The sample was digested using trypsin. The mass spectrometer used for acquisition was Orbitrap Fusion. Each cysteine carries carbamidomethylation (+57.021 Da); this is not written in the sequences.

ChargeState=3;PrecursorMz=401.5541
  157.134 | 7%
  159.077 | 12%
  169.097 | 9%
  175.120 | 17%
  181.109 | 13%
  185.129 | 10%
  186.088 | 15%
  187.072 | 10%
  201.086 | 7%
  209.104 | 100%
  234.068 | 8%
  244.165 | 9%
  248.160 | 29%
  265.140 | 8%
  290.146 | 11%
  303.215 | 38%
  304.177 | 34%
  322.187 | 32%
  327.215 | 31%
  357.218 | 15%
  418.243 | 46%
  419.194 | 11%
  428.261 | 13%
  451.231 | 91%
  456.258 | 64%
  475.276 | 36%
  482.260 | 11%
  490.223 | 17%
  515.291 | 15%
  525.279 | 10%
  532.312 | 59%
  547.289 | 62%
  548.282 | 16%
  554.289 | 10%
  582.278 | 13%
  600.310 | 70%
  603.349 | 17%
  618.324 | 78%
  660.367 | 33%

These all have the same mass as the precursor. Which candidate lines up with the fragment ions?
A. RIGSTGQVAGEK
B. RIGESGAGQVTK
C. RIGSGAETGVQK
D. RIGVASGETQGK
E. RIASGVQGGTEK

Final answer: B, RIGESGAGQVTK. b and y ion matches: 2 for A, 7 for B, 2 for C, 1 for D and 1 for E.

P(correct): 0.99
Ions assigned: 248.160 -> y2 +TK, 532.312 -> y5 +GQV, 603.349 -> y6 +A, 660.367 -> y7 +G, 327.215 -> b3 +RIG, 456.258 -> b4 +E, 600.310 -> b6 +SG, 525.279 -> b5-H2O, 428.261 -> a4, 186.088 -> int. GAG
Likely co-fragmented peptide: HAIEMAEDRK, charge 3, m/z 400.53; its peaks: 209.104 -> b2, 303.215 -> y2, 322.187 -> b3, 418.243 -> y3, 451.231 -> b4, 547.289 -> y4, 618.324 -> y5